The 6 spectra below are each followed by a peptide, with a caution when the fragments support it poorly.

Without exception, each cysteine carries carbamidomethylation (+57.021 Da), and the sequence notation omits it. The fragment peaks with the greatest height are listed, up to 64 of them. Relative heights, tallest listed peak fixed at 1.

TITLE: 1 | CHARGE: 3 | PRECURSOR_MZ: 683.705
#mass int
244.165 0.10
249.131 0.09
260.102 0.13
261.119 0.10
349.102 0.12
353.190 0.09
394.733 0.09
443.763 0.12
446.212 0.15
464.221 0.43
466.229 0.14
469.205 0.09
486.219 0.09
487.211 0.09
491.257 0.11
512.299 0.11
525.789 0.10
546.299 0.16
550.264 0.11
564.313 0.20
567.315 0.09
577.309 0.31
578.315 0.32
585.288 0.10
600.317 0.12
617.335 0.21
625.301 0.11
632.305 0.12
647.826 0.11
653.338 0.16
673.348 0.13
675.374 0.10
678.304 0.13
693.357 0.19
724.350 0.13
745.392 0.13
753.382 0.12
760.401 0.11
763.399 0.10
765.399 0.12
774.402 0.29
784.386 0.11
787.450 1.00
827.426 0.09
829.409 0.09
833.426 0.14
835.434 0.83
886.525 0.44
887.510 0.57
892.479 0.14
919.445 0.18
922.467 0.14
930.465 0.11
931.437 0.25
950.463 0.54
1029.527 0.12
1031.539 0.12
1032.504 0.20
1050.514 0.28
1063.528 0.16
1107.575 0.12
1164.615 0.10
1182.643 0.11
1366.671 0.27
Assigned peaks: 443.763 = y(7)++; 765.399 = b(14)-NH3++; 787.450 = y(6); 886.525 = y(7); 1032.504 = b(10)-H2O; 1050.514 = b(10)
Possible peptides:
* AALEMGFSRSLVRQTVQR, probability 60%

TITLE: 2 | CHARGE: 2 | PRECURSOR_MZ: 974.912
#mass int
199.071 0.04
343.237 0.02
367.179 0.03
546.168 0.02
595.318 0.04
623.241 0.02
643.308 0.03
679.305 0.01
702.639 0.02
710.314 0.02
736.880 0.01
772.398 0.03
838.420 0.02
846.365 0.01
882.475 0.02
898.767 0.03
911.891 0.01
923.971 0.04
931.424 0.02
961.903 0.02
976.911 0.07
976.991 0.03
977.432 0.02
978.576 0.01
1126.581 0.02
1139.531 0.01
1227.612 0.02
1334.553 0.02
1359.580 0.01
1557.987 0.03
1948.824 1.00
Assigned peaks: 595.318 = y(5); 679.305 = y(11)++; 838.420 = y(7); 1948.824 = prec
Possible peptides:
* [Acetyl]-SEAFDCAKCNESLYGR, probability 60%

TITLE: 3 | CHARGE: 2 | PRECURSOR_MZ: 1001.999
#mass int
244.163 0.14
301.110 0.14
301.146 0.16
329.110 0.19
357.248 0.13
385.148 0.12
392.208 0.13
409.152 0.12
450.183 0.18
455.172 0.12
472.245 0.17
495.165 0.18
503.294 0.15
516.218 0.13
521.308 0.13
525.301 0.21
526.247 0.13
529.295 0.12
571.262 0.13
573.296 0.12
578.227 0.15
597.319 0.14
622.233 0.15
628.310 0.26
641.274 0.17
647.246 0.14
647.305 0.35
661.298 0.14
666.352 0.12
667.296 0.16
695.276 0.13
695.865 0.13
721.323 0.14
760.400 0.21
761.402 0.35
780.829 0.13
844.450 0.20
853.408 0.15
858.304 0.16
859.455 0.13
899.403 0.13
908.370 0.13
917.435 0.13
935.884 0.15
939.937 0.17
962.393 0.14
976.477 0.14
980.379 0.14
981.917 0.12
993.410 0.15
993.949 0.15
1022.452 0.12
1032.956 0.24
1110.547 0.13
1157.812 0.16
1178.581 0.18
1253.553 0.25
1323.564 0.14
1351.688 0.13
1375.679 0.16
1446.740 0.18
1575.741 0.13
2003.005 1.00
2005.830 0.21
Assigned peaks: 573.296 = y(11)++; 628.310 = b(5); 647.305 = y(6); 760.400 = y(7); 859.455 = y(8); 1375.679 = y(13); 1446.740 = y(14); 1575.741 = y(15)
Possible peptides:
* WLQEAETTANVLADASQR, probability 90%
Share of listed intensity explained: 14%; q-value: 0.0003

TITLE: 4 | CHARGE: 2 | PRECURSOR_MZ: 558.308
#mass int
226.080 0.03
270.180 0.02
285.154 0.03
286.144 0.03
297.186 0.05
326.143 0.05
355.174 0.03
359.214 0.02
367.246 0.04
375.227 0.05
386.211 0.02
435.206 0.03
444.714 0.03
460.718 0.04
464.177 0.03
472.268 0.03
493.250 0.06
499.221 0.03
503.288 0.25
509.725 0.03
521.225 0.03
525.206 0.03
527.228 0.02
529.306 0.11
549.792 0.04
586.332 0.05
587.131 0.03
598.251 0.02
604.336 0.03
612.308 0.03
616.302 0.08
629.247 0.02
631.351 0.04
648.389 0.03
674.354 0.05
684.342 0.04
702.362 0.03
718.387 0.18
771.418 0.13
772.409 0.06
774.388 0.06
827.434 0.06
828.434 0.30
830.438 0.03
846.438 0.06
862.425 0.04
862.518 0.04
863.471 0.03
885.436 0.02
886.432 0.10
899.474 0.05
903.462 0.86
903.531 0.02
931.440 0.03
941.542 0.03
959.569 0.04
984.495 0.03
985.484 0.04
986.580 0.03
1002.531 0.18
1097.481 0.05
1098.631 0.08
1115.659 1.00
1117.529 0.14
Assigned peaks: 270.180 = b(3); 285.154 = int VGQ; 493.250 = y(10)-NH3++; 503.288 = y(5); 549.792 = prec-NH3++; 586.332 = y(6)-H2O; 604.336 = y(6); 718.387 = y(7); 828.434 = b(9); 846.438 = y(8); 886.432 = y(9)-NH3; 903.462 = y(9); 1002.531 = y(10)
Possible peptides:
* IVGQNTGASLR, probability 99%
Share of listed intensity explained: 41%; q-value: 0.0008

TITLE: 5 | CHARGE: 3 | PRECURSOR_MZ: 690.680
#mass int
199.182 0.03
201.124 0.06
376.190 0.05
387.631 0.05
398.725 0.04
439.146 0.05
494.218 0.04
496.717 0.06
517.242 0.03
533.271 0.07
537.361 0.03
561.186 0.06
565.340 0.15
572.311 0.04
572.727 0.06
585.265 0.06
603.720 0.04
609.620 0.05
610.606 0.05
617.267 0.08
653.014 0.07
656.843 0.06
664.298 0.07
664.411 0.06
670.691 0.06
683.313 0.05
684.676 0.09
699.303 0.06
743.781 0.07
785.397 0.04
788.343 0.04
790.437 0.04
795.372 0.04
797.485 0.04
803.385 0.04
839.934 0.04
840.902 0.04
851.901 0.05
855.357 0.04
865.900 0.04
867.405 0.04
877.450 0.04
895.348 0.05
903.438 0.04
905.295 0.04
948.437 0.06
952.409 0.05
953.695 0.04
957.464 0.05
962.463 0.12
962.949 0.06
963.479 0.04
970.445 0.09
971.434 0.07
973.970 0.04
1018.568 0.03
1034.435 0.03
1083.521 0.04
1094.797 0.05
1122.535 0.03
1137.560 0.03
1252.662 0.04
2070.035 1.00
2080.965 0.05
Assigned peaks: 565.340 = b(5); 664.411 = b(6); 684.676 = prec-H2O+++; 851.901 = y(14)-NH3++; 957.464 = y(16)++; 962.463 = b(16)++; 970.445 = y(8); 1083.521 = y(9)
Possible peptides:
* RPPTIVCYICGREYGTK, probability 90%
Share of listed intensity explained: 15%; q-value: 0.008

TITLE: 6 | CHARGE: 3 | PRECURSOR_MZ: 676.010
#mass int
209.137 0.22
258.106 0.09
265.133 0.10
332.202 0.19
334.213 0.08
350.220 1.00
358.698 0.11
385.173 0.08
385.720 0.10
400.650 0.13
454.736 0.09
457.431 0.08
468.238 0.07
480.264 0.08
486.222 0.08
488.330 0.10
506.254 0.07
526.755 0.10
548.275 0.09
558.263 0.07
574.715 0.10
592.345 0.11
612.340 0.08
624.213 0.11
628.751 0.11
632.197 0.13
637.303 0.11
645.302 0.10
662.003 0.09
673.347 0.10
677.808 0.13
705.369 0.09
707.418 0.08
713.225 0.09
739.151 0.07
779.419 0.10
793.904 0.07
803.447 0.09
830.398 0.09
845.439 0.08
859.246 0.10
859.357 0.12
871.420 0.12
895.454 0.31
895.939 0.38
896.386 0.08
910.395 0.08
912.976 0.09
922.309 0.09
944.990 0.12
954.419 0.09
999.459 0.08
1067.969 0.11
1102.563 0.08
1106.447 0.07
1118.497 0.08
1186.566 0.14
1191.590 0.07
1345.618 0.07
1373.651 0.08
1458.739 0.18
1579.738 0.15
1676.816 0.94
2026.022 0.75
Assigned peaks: 209.137 = a(2); 350.220 = b(3); 385.173 = int PASE; 486.222 = int PASET; 830.398 = y(15)-NH3++; 895.454 = y(16)++; 944.990 = y(17)++; 1102.563 = y(9)-H2O; 1191.590 = y(10); 1579.738 = y(14); 1676.816 = y(15); 2026.022 = prec
Possible peptides:
* HVLPASETACLREAWTGK, probability 90%
Share of listed intensity explained: 42%; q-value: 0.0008

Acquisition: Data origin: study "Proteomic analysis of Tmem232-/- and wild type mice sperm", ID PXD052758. Derived from Mus musculus. Digestion was done with trypsin. The instrument used was timsTOF Pro. Fragment m/z values are singly charged equivalents where a charge could be assigned, and as recorded otherwise.